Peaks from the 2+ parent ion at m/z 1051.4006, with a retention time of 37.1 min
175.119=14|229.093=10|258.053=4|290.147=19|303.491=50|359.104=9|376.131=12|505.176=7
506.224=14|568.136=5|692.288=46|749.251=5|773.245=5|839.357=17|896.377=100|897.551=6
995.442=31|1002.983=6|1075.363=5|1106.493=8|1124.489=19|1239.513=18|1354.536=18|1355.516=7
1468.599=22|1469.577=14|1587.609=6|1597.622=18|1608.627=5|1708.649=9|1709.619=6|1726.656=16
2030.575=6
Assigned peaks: 175.12 is y1 +R | 290.15 is y2 +D | 506.22 is y4 +TD | 692.29 is y6 +GE | 839.36 is y7 +F | 896.38 is y8 +G | 995.44 is y9 +V | 1124.49 is y10 +E | 1239.51 is y11 +D | 1354.54 is y12 +D | 1468.60 is y13 +N | 1597.62 is y14 +E | 1726.66 is y15 +E | 229.09 is b2 +NN | 376.13 is b3 +M(+15.99) | 505.18 is b4 +E | 1106.49 is y10-H2O | 1708.65 is y15-H2O | 1709.62 is y15-NH3 | 359.10 is b3-NH3
Rank 1: NNM(+15.99)EENDDEVGFGETDDR (prob. 99%)
Mods: oxidation on M3 | Precursor error: +2.5 ppm | Explained intensity: 77% | Cleavages seen: 14 of 17 | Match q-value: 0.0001 | Neutral mass: 2100.787 Da | Order not fixed by the main ion series: G13-E14, T15-D16

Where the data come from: The material is from Drosophila melanogaster. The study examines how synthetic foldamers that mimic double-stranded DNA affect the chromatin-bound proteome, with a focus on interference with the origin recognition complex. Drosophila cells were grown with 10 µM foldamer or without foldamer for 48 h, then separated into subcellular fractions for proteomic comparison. Sample details: material: cultured cells; medium: Schneider's Drosophila medium; time: 48 h. Cleaved with trypsin. Fragmentation by HCD; spectra measured on Q Exactive HF.